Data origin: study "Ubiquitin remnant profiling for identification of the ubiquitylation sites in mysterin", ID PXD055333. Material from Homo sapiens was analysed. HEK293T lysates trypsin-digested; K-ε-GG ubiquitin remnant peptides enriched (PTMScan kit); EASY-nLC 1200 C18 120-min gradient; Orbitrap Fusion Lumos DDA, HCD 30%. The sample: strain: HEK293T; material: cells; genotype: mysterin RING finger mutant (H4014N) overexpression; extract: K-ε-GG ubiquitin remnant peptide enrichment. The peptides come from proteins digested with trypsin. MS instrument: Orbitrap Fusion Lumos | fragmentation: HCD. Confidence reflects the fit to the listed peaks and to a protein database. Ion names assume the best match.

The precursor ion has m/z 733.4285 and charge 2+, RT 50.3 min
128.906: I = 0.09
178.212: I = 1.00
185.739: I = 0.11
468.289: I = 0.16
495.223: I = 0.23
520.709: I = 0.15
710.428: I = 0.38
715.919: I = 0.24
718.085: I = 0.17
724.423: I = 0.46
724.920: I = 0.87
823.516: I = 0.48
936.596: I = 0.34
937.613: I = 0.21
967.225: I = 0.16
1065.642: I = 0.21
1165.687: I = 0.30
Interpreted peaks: [(468.29, "y4"), (710.43, "y5"), (823.52, "y6"), (936.60, "y7"), (1165.69, "y9"), (724.42, "precursor-H2O²⁺"), (724.92, "precursor-NH3²⁺")]
Proposed sequence: QTATQLLK(+114.04)LAHK
Confidence in the match: strong
Could also be: -
Modified residues: a diglycine remnant of ubiquitin on K8 | Elemental formula: C64H112N20O19 | Explained intensity: 54% | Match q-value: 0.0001 | Source protein: Large ribosomal subunit protein eL8 (RPL7A, P62424) | Protein's organism: Homo sapiens